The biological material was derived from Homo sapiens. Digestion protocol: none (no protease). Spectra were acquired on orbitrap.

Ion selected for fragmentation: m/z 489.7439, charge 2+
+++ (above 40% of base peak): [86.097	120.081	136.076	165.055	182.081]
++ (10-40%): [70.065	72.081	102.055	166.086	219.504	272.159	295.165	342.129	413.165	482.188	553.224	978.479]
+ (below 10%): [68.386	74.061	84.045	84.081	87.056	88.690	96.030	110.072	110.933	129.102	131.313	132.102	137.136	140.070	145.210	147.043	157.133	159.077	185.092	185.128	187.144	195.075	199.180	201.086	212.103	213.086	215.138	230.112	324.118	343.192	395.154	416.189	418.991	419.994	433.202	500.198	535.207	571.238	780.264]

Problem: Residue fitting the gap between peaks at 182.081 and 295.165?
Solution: Gap of 113.084 observed, consistent with residue mass 113.084 for leucine or isoleucine (L/I).

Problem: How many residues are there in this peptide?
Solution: 9 residues long.

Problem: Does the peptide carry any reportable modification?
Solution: Yes - cyclisation to pyroglutamate on the N-terminus.

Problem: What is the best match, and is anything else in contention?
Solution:
#1 [Gln->pyro-Glu]-QTEASALLY - confident

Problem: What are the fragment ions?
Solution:
74.061  imm T
84.045  a1
86.097  imm L/I
102.055  imm E
136.076  imm Y
157.133  int AL-CO
159.077  int AS
182.081  y1
185.092  a2
185.128  int AL
195.075  b2-H2O
201.086  int EA
212.103  int ASA-H2O
213.086  b2
230.112  int ASA
272.159  int SAL
295.165  y2
324.118  b3-H2O
342.129  b3
395.154  b4-H2O
413.165  b4
482.188  b5-H2O
500.198  b5
553.224  b6-H2O
571.238  b6
978.479  p

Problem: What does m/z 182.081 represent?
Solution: m/z 182.081 represents y1, namely the last residue (Y), charge 1+.